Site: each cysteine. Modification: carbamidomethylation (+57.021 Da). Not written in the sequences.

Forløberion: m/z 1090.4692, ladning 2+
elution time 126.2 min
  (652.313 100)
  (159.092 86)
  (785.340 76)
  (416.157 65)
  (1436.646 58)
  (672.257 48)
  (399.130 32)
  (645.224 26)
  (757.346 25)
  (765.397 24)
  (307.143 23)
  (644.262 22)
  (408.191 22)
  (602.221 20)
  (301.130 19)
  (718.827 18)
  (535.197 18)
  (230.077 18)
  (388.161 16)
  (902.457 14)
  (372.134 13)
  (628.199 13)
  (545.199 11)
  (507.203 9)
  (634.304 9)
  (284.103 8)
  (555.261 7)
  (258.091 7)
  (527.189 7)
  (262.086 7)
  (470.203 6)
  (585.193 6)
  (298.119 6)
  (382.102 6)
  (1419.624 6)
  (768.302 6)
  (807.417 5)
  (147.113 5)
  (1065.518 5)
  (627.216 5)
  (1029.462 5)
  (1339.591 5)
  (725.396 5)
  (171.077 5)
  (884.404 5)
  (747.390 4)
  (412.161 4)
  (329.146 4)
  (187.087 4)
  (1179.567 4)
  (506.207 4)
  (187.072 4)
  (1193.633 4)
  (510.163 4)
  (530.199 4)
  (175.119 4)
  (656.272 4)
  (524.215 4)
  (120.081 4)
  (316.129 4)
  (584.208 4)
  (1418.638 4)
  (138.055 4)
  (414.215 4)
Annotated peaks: y5 652.31, Imm-W 159.09, internal PCNYHL 785.34, b3 416.16, y11 1436.65, internal PCNYH 672.26, b5 645.22, y6 765.40, y2 307.14, y3 408.19, internal WN 301.13, y11++ 718.83, internal PCNY 535.20, b2 230.08, a3 388.16, y7 902.46, internal PCN 372.13, b5-NH3 628.20, internal EWND 545.20, y5-H2O 634.30, y4 555.26, internal PC 258.09, internal TC 262.09, internal EW-H2O 298.12, y11-NH3 1419.62, y1 147.11, y8 1065.52, b5-H2O 627.22, y10 1339.59, y6-H2O 747.39, internal NDV 329.15, y9 1179.57, internal PFTC 506.21, b4 530.20, Imm-F 120.08, internal EW 316.13, y11-H2O 1418.64, internal YHL 414.22
ID: (+43.01)-GEWNDVPCNYHLPFTCK (85%)
Molecular formula: C96H134N26O29S2 | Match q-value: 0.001 | Protein's organism: Homo sapiens

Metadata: This sample is of Homo sapiens origin. The sample: material: intervertebral disc; extract: 4M guanidine hydrochloride extract, tryptic peptides; fraction: high pH reversed-phase fraction 2. Peptides were generated by digestion with trypsin. The measurements used Orbitrap Fusion Lumos as the mass spectrometer and HCD for fragmentation.